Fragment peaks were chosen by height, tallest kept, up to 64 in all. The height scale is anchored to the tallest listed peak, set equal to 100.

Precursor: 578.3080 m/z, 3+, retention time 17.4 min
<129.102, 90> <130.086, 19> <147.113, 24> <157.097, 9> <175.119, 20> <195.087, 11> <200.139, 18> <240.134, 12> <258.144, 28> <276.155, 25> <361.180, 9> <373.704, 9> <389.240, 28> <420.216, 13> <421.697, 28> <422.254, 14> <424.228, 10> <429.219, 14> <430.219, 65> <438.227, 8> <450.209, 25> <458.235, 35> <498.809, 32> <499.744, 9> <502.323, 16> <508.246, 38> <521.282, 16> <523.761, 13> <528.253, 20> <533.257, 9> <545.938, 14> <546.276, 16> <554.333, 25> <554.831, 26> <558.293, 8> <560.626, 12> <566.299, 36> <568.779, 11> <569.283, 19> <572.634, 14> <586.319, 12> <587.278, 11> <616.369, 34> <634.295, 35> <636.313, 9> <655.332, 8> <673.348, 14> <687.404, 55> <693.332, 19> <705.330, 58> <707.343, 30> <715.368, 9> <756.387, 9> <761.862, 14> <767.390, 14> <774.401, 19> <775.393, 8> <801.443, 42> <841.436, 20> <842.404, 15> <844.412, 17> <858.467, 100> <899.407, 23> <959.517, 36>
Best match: AKKEESTTGNANLLEK
Conf.: 0.99
Monoisotopic mass: 1731.9003 Da
Cleavages seen: 12 of 15
Source protein: Nucleolar protein 8 (NOL8, Q76FK4)
Location: 104-119
Order not shown by the fragments: A1-K2, K3-E5
Ions assigned: 129.102 (y1-H2O+) | 130.086 (y1-NH3+) | 147.113 (y1+) | 200.139 (b2+) | 258.144 (y2-H2O+) | 276.155 (y2+) | 389.240 (y3+) | 429.219 (b8-H2O++) | 438.227 (b8++) | 502.323 (y4+) | 523.761 (b10++) | 572.634 (parent-NH3+++) | 586.319 (b5+) | 616.369 (y5+) | 673.348 (b6+) | 687.404 (y6+) | 756.387 (b7-H2O+) | 767.390 (y14++) | 774.401 (b7+) | 801.443 (y7+) | 841.436 (y8-NH3+) | 858.467 (y8+) | 959.517 (y9+)

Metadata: The biological material was derived from Homo sapiens. Sample conditions: method: label-free. Protease used: trypsin. These are HCD spectra.